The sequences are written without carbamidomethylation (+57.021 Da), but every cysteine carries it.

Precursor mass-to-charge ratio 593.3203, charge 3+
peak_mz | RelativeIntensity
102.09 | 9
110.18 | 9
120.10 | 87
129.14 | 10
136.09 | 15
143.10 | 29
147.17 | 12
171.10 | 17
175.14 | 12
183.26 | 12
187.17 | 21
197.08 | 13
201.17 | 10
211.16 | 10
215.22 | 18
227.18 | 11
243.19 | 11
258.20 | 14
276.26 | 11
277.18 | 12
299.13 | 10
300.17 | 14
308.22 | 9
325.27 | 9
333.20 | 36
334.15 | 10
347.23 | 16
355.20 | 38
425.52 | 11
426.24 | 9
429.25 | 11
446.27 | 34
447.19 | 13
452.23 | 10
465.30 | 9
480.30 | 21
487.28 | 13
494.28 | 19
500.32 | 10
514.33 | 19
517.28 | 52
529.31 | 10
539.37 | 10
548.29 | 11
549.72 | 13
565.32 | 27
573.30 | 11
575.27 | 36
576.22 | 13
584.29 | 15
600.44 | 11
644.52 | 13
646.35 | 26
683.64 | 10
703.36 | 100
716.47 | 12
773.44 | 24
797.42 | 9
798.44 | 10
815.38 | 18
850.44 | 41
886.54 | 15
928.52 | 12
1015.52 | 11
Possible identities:
1. LTNPLFELFGEAISAR: uncertain
2. LTNPLFEIFGEAISAR: uncertain
The I/L forms fit the peaks equally well.
Fragment annotation (top candidate): y1 175.14; y3 333.20; y4 446.27; y5 517.28; y6 646.35; y7 703.36; y8 850.44; b2 215.22; b4 426.24; b5 539.37; b7 815.38; b8 928.52; y4-NH3 429.25; y5-NH3 500.32; b2-H2O 197.08; b7-H2O 797.42; b7-NH3 798.44; b9-H2O++ 529.31; a2 187.17; imm(F) 120.10; y4 13C 447.19

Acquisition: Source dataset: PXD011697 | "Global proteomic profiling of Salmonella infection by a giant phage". Material from Salmonella phage SPN3US was analysed. Sample details: material: cells; medium: M9CA medium with glucose. Protease for the digest: trypsin. The peptides were measured on Orbitrap Fusion Lumos. Fragment tolerance: 0.5 m/z.